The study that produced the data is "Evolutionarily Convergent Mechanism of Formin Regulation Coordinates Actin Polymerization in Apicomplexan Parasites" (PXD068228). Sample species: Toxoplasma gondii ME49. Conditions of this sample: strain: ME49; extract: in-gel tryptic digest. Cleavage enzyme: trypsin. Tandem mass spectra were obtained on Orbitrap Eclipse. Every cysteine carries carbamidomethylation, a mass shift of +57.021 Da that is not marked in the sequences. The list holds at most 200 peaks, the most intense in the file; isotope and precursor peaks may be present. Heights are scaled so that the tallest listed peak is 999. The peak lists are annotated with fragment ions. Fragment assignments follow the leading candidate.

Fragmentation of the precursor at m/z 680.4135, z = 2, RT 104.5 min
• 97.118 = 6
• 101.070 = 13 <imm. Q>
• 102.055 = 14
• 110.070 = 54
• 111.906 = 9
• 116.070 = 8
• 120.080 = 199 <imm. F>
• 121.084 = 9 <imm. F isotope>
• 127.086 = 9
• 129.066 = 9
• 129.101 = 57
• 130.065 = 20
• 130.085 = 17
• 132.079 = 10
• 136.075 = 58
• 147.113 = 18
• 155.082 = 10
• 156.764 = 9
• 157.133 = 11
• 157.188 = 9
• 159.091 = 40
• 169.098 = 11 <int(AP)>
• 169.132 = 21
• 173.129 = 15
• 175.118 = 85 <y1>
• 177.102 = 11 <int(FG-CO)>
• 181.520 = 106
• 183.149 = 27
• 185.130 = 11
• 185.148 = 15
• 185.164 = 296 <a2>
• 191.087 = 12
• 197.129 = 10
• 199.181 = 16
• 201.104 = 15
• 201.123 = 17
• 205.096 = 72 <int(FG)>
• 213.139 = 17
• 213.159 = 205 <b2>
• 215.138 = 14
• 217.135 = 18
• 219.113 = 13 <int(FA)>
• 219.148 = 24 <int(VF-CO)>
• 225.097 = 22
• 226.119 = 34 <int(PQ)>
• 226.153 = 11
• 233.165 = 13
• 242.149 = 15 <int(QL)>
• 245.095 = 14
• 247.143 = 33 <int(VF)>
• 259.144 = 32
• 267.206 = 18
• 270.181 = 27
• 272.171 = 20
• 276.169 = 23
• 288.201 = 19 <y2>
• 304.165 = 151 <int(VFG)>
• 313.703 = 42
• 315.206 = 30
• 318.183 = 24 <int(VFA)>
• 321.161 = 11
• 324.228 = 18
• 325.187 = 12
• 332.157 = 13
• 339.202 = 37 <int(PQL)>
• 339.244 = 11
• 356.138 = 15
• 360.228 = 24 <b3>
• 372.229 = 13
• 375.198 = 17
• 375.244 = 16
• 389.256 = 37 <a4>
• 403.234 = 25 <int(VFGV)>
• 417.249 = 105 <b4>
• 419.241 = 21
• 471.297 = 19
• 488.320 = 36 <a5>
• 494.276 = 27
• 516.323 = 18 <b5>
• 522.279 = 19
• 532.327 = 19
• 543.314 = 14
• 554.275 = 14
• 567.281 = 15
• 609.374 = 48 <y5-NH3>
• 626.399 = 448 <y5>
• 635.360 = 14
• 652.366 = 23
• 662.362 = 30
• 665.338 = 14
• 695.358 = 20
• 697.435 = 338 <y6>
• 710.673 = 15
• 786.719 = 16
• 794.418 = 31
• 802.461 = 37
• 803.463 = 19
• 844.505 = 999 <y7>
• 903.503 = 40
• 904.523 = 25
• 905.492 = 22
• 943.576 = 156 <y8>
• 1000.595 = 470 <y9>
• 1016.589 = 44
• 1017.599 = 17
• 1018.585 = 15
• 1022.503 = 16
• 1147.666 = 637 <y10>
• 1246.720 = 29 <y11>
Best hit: LVFGVFAPQLLR
Assignment confidence: 99%
Other contenders: none close
Modified residues: none | Molecular formula: C67H106N16O14 | Theoretical neutral mass: 1358.8074 Da | Mass error: +3.7 ppm | Share of listed intensity explained: 74% | Protein: PHD-finger domain-containing protein (TGME49_241850, S8F497) | Protein positions: 1656-1667 | Taxon: Toxoplasma gondii | Neutral mass: 1358.812 Da